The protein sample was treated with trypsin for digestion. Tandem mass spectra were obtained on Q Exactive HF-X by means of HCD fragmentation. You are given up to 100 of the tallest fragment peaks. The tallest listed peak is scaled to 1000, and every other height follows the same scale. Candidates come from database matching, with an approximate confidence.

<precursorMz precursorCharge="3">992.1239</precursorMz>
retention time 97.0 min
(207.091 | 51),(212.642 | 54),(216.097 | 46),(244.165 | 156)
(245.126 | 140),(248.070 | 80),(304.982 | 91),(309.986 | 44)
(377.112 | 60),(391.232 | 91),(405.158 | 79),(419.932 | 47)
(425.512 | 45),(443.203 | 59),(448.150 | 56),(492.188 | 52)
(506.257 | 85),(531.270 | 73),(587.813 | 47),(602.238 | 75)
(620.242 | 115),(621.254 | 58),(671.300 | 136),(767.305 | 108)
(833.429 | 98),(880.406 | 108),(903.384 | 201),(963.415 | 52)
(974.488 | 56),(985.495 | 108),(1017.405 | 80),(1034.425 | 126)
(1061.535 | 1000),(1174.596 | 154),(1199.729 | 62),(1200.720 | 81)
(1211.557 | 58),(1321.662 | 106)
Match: none found